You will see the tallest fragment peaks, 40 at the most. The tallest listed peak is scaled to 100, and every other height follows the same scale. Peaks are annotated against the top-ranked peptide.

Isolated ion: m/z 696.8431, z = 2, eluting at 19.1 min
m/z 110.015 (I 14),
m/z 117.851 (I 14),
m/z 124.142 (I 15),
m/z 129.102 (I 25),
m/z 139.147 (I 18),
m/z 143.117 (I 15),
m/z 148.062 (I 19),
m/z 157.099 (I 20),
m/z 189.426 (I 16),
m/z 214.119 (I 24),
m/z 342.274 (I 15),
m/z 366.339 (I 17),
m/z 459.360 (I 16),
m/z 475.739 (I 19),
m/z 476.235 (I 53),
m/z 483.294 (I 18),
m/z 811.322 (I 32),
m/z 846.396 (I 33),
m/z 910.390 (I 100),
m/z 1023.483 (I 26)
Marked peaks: 811.322 y7; 910.390 y8; 1023.483 y9; 157.099 b2; 483.294 b5; 846.396 y8-CH4SO; 129.102 a2; 214.119 internal-VN
Best hit: GVVNIVDM(+15.99)TGSER
Reliability: 0.90
Mods: oxidation on M8
Precursor mass error: +0.1 ppm
Share of listed intensity explained: 55%
Backbone bonds with an ion: 4 of 12
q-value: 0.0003
Source protein: Elongation factor G (fusA, A0A4P9CBN8)
Location: 173-185
Taxon: Eubacterium maltosivorans
Neutral mass: 1391.672 Da
Order not shown by the fragments: G1-V2, V3-N4, D7-R13

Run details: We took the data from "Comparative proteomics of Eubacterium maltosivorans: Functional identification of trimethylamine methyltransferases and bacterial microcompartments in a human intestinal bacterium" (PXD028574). The specimen is from Eubacterium maltosivorans. Conditions of this sample: material: cells; medium: basal medium with 2.5 g/L peptone and 2.5 g/L yeast extract; treatment: carnitine; dose: 20 mM; time: late exponential phase. Digestion protease: trypsin. Recorded with HCD fragmentation (instrument: Orbitrap Exploris 480).